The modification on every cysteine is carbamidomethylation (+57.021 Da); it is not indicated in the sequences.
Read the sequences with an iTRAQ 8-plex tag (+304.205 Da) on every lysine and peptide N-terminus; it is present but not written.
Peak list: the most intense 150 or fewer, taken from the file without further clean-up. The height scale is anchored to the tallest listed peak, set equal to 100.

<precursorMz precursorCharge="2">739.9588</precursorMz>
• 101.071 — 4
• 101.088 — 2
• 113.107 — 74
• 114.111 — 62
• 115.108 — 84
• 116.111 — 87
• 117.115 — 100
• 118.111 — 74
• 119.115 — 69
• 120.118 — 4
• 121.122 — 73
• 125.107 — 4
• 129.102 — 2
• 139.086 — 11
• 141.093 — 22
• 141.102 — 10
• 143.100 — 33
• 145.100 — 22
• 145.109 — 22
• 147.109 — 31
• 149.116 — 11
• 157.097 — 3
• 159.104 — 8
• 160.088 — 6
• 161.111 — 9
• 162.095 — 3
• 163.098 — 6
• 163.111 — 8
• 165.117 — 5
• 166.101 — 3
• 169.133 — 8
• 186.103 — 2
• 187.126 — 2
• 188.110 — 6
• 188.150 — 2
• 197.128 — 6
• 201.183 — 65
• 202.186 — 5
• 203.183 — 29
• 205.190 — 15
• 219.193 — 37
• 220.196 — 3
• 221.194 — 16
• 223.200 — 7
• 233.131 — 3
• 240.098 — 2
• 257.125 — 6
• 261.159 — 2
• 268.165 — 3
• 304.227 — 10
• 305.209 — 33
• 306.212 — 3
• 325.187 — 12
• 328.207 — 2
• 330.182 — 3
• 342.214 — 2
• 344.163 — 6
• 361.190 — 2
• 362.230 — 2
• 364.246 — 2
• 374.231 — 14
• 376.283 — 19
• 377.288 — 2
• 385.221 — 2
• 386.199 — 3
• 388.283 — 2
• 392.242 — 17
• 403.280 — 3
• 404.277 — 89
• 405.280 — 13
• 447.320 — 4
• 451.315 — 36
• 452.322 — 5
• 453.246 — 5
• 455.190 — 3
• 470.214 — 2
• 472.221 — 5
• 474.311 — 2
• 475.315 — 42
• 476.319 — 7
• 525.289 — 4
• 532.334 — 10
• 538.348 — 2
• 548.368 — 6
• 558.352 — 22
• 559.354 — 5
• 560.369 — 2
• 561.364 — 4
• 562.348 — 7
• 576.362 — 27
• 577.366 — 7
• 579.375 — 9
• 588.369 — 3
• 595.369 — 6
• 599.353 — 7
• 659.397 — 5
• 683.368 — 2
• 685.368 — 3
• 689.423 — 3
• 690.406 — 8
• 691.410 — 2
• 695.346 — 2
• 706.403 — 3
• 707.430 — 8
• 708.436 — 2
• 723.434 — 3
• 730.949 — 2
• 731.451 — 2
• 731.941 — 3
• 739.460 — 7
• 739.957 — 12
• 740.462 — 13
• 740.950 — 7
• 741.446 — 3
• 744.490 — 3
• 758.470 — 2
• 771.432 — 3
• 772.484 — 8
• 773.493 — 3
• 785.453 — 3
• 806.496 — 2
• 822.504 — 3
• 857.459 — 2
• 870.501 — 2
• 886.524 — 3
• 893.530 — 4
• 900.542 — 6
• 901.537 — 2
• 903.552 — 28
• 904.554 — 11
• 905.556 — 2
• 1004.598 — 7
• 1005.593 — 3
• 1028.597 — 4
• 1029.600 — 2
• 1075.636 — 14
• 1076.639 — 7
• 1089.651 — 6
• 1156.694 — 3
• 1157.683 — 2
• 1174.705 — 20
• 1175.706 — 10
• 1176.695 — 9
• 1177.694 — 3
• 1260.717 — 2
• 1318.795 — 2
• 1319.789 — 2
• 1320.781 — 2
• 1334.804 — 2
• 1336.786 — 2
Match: VATPVQQK - very strong
Theoretical neutral mass: 1477.9078 Da | Precursor mass error: -3.2 ppm | Matched intensity: 63% | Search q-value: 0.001 | Protein's organism: Microcystis aeruginosa
Ions assigned:
| m/z | ion |
|---|---|
| 101.07 | Imm-Q |
| 113.11 | tag reporter |
| 114.11 | tag reporter |
| 115.11 | tag reporter |
| 116.11 | tag reporter |
| 117.12 | tag reporter |
| 118.11 | tag reporter |
| 119.12 | tag reporter |
| 120.12 | tag reporter |
| 121.12 | tag reporter |
| 305.21 | whole tag |
| 306.21 | whole tag isotope |
| 325.19 | int PVQ |
| 376.28 | a1 |
| 377.29 | a1 isotope |
| 404.28 | b1 |
| 405.28 | b1 isotope |
| 447.32 | a2 |
| 451.32 | y1 |
| 452.32 | y1 isotope |
| 453.25 | int PVQQ |
| 475.32 | b2 |
| 476.32 | b2 isotope |
| 548.37 | a3 |
| 558.35 | b3-H2O |
| 559.35 | b3-H2O isotope |
| 561.36 | y2-H2O |
| 562.35 | y2-NH3 |
| 576.36 | b3 |
| 577.37 | b3 isotope |
| 579.38 | y2 |
| 689.42 | y3-H2O |
| 690.41 | y3-NH3 |
| 691.41 | y3-NH3 isotope |
| 707.43 | y3 |
| 708.44 | y3 isotope |
| 730.95 | precursor-H2O++ |
| 731.45 | precursor-H2O++ isotope |
| 739.96 | precursor++ |
| 740.46 | precursor++ isotope |
| 744.49 | a5 |
| 772.48 | b5 |
| 773.49 | b5 isotope |
| 806.50 | y4 |
| 886.52 | y5-NH3 |
| 900.54 | b6 |
| 903.55 | y5 |
| 904.55 | y5 isotope |
| 905.56 | y5 2nd isotope |
| 1004.60 | y6 |
| 1005.59 | y6 isotope |
| 1028.60 | b7 |
| 1029.60 | b7 isotope |
| 1075.64 | y7 |
| 1076.64 | y7 isotope |

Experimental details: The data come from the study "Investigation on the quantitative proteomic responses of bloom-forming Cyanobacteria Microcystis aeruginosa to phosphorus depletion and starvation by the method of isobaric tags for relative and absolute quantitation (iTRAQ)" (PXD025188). Biological source: Microcystis aeruginosa. Cells ground in liquid nitrogen, TCA/acetone precipitation, SDT lysis, FASP trypsin digestion, 8-plex iTRAQ labelling, pooled, SCX fractionation into 15 fractions, C18 nanoLC-MS/MS (60 min) on Q Exactive, positive mode, top-10 HCD. Experimental condition: strain: FACHB-905; material: cells; medium: BG-11 with varied phosphorus; time: 7 days; mixed conditions: phosphorus 5.4 mg/L (2 replicates), 0.054 mg/L (3 replicates), 0 mg/L (3 replicates); fraction: SCX fraction 7. The protease used was trypsin. The fragmentation method was HCD, and the measurements were made on Q Exactive HF.